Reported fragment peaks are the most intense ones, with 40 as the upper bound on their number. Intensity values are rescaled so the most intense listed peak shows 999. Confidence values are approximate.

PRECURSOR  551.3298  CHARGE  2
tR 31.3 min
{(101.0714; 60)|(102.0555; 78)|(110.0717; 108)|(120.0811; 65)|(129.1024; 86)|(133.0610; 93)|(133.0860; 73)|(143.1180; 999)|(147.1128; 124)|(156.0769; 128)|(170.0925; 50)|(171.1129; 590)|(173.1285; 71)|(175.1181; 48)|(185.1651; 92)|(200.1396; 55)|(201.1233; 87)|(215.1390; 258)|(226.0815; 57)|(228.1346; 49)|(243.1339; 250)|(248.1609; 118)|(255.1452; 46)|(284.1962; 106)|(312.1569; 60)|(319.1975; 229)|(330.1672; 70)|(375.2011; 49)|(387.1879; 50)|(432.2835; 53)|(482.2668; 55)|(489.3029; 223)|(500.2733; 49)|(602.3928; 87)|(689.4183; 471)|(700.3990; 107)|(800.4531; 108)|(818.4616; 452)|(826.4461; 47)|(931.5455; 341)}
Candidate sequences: {"AVIESIGIATK": 0.99}
Mods: none | Molecular formula: C49H88N12O16 | Theoretical neutral mass: 1100.6441 Da | Mass error: +0.8 ppm | Intensity explained: 81% | Backbone bonds with an ion: 9 of 10 | Measured neutral mass: 1100.645 Da
Peak assignments:
{(101.0714; 60) (?)|(102.0555; 78) (immonium E)|(110.0717; 108) (?)|(120.0811; 65) (?)|(129.1024; 86) (y1-H2O)|(133.0610; 93) (?)|(133.0860; 73) (?)|(143.1180; 999) (a2)|(147.1128; 124) (y1)|(156.0769; 128) (?)|(170.0925; 50) (?)|(171.1129; 590) (b2)|(173.1285; 71) (int SI-CO)|(175.1181; 48) (?)|(185.1651; 92) (?)|(200.1396; 55) (?)|(201.1233; 87) (int SI)|(215.1390; 258) (int IE-CO)|(226.0815; 57) (?)|(228.1346; 49) (?)|(243.1339; 250) (int IE)|(248.1609; 118) (y2)|(255.1452; 46) (?)|(284.1962; 106) (b3)|(312.1569; 60) (int IES-H2O)|(319.1975; 229) (y3)|(330.1672; 70) (int IES)|(375.2011; 49) (?)|(387.1879; 50) (int ESIG)|(432.2835; 53) (y4)|(482.2668; 55) (?)|(489.3029; 223) (y5)|(500.2733; 49) (b5)|(602.3928; 87) (y6)|(689.4183; 471) (y7)|(700.3990; 107) (?)|(800.4531; 108) (y8-H2O)|(818.4616; 452) (y8)|(826.4461; 47) (?)|(931.5455; 341) (y9)}

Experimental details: The peptides result from digestion with trypsin. How were the spectra acquired? On Q Exactive HF, using HCD.